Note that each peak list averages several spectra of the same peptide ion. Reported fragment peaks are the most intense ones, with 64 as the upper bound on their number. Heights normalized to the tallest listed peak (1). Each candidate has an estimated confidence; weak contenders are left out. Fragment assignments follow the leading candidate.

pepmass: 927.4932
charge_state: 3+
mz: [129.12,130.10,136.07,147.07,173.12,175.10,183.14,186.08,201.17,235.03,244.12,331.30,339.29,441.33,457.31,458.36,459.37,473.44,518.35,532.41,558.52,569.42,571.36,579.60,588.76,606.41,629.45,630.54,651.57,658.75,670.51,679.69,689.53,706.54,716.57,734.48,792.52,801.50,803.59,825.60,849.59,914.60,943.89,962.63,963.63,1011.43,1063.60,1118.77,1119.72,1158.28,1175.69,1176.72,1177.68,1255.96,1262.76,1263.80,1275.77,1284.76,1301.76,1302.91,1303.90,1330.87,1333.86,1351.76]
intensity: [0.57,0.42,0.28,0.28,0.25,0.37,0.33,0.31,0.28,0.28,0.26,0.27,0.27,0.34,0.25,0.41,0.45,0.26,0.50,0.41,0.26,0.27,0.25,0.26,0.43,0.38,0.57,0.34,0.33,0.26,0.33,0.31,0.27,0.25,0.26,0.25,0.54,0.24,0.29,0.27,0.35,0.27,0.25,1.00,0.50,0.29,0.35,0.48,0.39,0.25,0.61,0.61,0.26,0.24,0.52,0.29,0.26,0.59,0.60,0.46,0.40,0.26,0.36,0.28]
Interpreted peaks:
962.63  y9
1175.69  y12
629.45  y6
129.12  y1-H2O
792.52  y7
1262.76  y13
963.63  y9 13C
1118.77  y11
459.37  y4
588.76  b11^2 or y12^2
532.41  b10^2
1119.72  y11 13C
606.41  b6
1333.86  y14
1063.60  b10
441.33  y4-H2O
1263.80  y13 13C
201.17  y2-NH3
147.07  y1
136.07  immonium Y
331.30  y3
1275.77  b12
558.52  y5
Candidate peptides: {"FDGTGKPM(+15.99)NVLVTAASGGVGLYAVQLAK": "99%"}
Modifications: oxidation on M8
Calculated monoisotopic mass: 2779.4579 Da
Share of listed intensity explained: 43%
Cleavages seen: 14 of 27

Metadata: The sample material stems from Zea mays. The fragmentation method was HCD. Fragments were measured at unit resolution, so match them within 0.5 m/z.